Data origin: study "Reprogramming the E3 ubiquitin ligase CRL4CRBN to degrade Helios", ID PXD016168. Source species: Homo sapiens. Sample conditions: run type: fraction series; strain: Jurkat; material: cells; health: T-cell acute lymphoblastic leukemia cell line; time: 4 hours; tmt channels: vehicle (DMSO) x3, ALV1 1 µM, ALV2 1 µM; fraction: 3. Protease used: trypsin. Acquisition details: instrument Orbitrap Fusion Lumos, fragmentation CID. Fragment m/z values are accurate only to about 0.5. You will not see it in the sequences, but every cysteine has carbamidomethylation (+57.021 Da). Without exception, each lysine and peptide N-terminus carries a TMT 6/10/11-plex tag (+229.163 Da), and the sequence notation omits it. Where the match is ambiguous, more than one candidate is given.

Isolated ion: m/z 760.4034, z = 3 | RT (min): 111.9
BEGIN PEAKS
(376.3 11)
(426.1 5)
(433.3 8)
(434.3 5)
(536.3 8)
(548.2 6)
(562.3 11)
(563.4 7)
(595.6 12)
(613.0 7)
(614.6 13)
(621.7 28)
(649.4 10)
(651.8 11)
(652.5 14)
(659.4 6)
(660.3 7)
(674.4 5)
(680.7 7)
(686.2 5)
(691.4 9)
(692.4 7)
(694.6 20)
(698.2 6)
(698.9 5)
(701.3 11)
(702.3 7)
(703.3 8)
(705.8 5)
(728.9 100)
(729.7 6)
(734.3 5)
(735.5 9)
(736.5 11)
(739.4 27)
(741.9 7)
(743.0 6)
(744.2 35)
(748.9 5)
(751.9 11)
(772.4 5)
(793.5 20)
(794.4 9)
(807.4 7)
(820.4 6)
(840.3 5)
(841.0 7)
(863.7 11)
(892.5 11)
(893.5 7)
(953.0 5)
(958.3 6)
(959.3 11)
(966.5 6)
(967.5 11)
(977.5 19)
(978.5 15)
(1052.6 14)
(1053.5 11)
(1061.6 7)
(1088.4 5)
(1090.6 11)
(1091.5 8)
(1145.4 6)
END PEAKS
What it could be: {"EVYLQDIHCVGSLCK": "high, 99%"}
Mods: only the fixed ones
Intensity explained: 37%
Bonds covered: 9 of 14
Species: Homo sapiens
Observed mass: 2278.188 Da
Peak assignments:
BEGIN PEAKS
(376.3 11) <y1>
(426.1 5) <none>
(433.3 8) <none>
(434.3 5) <none>
(536.3 8) <y2>
(548.2 6) <none>
(562.3 11) <none>
(563.4 7) <none>
(595.6 12) <y8 2+>
(613.0 7) <none>
(614.6 13) <b8 2+>
(621.7 28) <none>
(649.4 10) <y3>
(651.8 11) <y9 2+>
(652.5 14) <none>
(659.4 6) <none>
(660.3 7) <none>
(674.4 5) <none>
(680.7 7) <none>
(686.2 5) <none>
(691.4 9) <none>
(692.4 7) <none>
(694.6 20) <b9 2+>
(698.2 6) <none>
(698.9 5) <none>
(701.3 11) <none>
(702.3 7) <none>
(703.3 8) <none>
(705.8 5) <none>
(728.9 100) <none>
(729.7 6) <none>
(734.3 5) <none>
(735.5 9) <none>
(736.5 11) <y4>
(739.4 27) <none>
(741.9 7) <none>
(743.0 6) <none>
(744.2 35) <b10 2+>
(748.9 5) <none>
(751.9 11) <none>
(772.4 5) <b11 2+>
(793.5 20) <y5>
(794.4 9) <y5 isotope>
(807.4 7) <none>
(820.4 6) <none>
(840.3 5) <none>
(841.0 7) <none>
(863.7 11) <none>
(892.5 11) <y6>
(893.5 7) <y6 isotope>
(953.0 5) <none>
(958.3 6) <none>
(959.3 11) <none>
(966.5 6) <none>
(967.5 11) <none>
(977.5 19) <b6>
(978.5 15) <b6 isotope>
(1052.6 14) <y7>
(1053.5 11) <y7 isotope>
(1061.6 7) <none>
(1088.4 5) <none>
(1090.6 11) <b7>
(1091.5 8) <b7 isotope>
(1145.4 6) <none>
END PEAKS